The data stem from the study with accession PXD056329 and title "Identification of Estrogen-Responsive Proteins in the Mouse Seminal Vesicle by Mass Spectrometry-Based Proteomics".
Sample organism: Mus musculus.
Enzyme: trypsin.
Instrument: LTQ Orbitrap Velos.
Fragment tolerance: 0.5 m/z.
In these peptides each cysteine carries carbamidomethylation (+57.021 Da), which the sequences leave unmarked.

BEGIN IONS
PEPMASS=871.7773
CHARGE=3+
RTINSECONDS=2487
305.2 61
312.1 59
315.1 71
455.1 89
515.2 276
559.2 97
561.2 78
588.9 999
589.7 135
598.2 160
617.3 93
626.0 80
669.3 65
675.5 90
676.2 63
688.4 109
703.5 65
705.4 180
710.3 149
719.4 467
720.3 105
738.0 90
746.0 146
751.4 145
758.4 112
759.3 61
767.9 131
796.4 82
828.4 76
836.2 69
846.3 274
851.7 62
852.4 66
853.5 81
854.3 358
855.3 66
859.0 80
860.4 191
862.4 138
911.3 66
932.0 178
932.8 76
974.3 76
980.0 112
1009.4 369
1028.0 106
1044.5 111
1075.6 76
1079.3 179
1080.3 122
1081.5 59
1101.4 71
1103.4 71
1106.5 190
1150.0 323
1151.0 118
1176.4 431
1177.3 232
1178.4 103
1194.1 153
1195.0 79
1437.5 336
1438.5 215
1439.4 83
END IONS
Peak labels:
315.1 → y3
751.4 → y7
911.3 → y8
1079.3 → y10
1176.4 → y11
588.9 → y11++
980.0 → y17++
1044.5 → y18++
1101.4 → y19++
1194.1 → y21++
796.4 → y21+++
626.0 → b11++
1437.5 → b12
719.4 → b12++
767.9 → b13++
851.7 → b15++
932.0 → b16++
1150.0 → b20++
617.3 → b11-H2O++
710.3 → b12-H2O++
1080.3 → y10 13C
1177.3 → y11 13C
1438.5 → b12 13C
Rank 1: LIDALESHRDTWPPACPPLEPAK [0.99]
Mods: only the fixed ones
Formula: C117H181N31O35S
Matched intensity: 50%
Bonds covered: 10 of 22
Source protein: Sulfhydryl oxidase 1 (Qsox1, Q8BND5)
Protein's organism: Mus musculus